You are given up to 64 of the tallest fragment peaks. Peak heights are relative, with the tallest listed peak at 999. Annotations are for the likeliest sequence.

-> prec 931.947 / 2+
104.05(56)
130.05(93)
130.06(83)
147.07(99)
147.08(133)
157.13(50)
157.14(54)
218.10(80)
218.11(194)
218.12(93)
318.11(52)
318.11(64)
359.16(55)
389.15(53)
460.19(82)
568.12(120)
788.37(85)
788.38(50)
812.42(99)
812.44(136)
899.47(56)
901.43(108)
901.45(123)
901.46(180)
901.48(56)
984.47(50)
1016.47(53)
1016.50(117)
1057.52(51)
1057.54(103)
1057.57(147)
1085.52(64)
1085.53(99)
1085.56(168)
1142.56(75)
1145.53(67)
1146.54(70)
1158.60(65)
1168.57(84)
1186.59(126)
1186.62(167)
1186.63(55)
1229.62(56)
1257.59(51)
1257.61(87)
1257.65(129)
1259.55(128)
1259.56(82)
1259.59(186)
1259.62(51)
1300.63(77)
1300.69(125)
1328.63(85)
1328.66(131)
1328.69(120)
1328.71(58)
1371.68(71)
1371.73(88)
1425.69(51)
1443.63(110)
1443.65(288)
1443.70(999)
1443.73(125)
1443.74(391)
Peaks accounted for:
b13 1443.70
y1 147.08
b12 1328.66
b10 1186.59
a9 1057.54
b7 812.42
b9 1085.53
y2 218.12
y1-NH3 130.05
b11 1257.61
b10-H2O 1168.57
a10 1158.60
internal-ADM 318.11
a11 1229.62
b8 899.47
immonium M 104.05
internal-TAAD 359.16
internal-AADM 389.15
b13-H2O 1425.69
a2 157.13
Assignment: ALNEDLRSWTAADMAAQ [near certain, 99%]
Modified residues: none | Formula: C78H123N23O28S | Explained intensity: 35% | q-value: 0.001 | Neutral mass: 1861.879 Da | Residues the ladder does not order: A1-R7, M14-A15

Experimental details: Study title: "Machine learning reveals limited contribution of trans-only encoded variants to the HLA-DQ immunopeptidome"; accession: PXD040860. organism=Homo sapiens. No enzymatic digestion preceded the measurement of these peptides. These spectra were measured on TripleTOF 5600.